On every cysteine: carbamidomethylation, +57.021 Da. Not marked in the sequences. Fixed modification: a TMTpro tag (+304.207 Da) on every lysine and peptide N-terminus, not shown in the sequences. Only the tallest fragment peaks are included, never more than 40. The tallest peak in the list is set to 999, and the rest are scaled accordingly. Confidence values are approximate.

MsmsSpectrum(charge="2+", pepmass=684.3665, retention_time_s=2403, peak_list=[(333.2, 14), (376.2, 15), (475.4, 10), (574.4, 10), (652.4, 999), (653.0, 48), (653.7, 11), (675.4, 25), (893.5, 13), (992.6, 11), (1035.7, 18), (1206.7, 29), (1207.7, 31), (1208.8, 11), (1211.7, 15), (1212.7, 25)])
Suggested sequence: AVVM(+15.99)AGGEGTR, fairly confident, 90%
Molecular formula: C50[13C]7H99N15[15N]2O19S
Precursor error: -1.1 ppm
Intensity explained: 6%
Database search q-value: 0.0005
Order not fixed by the main ion series: A1-V2, M4-E8, G9-R11
Fragment annotation:
y3	333.2
b2	475.4
b3	574.4
b8	1035.7
precursor-H2O++	675.4

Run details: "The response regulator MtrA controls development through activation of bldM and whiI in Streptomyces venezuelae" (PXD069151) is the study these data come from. The sample material stems from Streptomyces venezuelae. The study asks how the response regulator MtrA controls development in Streptomyces venezuelae, whose deletion mutant is bald on R2YE but sporulates on MYM agar. Wild-type and mtrA deletion strains were grown on MYM or R2YE (without glucose) agar and compared by TMT-multiplexed proteomics. The sample: strain: NRRL B-65442; material: mycelium from agar colonies; time: 5 days; mixed channels: wild type and mtrA deletion, each on MYM agar and R2YE agar; genome: NZ_CP018074.1. Peptides were produced with trypsin as the protease. Fragmentation was carried out by CID, with Orbitrap Eclipse as the instrument. The fragment scans are low resolution (about ±0.5 m/z).